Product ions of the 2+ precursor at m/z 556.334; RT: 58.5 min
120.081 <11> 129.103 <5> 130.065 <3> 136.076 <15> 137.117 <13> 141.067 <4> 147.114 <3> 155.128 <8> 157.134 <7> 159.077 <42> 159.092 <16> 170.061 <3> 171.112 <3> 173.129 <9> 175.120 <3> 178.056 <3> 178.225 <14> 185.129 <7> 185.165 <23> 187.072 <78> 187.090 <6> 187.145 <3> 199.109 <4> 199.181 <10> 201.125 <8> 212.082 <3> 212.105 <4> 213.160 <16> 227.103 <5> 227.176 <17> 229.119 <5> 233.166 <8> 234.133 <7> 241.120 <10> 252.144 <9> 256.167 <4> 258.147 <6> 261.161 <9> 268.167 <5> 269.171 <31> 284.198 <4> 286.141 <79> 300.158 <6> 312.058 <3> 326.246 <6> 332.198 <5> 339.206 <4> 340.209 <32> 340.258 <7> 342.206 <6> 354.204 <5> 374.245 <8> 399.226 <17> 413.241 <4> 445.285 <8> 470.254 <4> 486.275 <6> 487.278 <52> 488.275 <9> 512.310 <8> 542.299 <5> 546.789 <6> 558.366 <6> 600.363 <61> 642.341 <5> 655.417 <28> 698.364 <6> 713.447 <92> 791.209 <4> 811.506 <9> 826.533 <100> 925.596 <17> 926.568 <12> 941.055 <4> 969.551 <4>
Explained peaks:
* 155.128 = y1
* 269.171 = y2
* 340.209 = y3
* 487.278 = y4
* 600.363 = y5
* 713.447 = y6
* 826.533 = y7
* 925.596 = y8
* 187.072 = b2
* 286.141 = b3
* 399.226 = b4
* 512.310 = b5
* 137.117 = y1-H2O
* 252.144 = y2-NH3
* 470.254 = y4-NH3
* 159.077 = a2
* 258.147 = a3
* 171.112 = internal AV
* 185.165 = internal VL-CO
* 199.181 = internal LL-CO
* 213.160 = internal VL
* 227.176 = internal LL
* 233.166 = internal LF-CO
* 261.161 = internal LF
* 284.198 = internal AVL
* 326.246 = internal VLL
* 332.198 = internal LFA
* 374.245 = internal LLF
* 445.285 = internal LLFA
* 120.081 = imm(F)
Best match: DAVLLLFANK(+8.01) (99%)
Mods: a heavy SILAC label on K10; Intensity explained: 72%; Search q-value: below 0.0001; Taxon: Homo sapiens; Residues the ladder does not order: D1-A2

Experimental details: The sample analysed here came from Homo sapiens. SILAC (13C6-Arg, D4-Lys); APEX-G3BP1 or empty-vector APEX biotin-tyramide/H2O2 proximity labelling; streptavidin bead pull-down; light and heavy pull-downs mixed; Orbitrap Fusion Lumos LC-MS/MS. Experimental condition: strain: PC-3; material: cells; extract: streptavidin pull-down of APEX-biotinylated proteins; silac mix: light empty-vector APEX control and heavy APEX-G3BP1. The digest was prepared with trypsin. Measured on Orbitrap Fusion Lumos (HCD).